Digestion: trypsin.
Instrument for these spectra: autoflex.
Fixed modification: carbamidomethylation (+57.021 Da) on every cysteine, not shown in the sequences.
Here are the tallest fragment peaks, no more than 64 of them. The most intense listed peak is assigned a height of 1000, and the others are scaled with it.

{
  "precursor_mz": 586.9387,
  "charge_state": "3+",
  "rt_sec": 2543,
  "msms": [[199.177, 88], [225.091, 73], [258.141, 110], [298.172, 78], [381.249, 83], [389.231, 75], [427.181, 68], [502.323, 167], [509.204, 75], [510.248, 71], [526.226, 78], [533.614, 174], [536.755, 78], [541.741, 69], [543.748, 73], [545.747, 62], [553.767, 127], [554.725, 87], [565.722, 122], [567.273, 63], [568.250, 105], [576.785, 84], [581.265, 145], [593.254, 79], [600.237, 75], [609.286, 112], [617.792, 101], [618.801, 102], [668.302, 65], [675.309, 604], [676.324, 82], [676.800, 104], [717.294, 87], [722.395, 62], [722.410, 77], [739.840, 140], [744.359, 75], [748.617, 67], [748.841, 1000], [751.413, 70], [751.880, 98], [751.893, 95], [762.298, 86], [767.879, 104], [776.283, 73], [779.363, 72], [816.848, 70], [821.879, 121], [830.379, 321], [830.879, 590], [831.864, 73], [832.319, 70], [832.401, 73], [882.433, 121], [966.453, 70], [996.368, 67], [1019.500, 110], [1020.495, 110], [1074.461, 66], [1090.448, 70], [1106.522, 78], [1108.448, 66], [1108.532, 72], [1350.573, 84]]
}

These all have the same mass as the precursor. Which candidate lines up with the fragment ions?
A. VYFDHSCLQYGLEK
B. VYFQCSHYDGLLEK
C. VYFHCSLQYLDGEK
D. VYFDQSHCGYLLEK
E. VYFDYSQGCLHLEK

Best fit: D
Matches among the b and y ions: 4 for A, 4 for B, 3 for C, 11 for D and 4 for E.

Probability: 0.99
Peak annotations:
y2-H2O 258.141
y4 502.323
y8++ 510.248
y9++ 553.767
prec-NH3+++ 581.265
y10-NH3++ 609.286
y10++ 617.792
y11++ 675.309
b11-H2O++ 676.800
y6 722.410
y12-H2O++ 739.840
y12++ 748.841
y13-NH3++ 821.879
y13++ 830.379
y13++ isotope 830.879
y7 882.433
y8 1019.500
y8 isotope 1020.495
y9 1106.522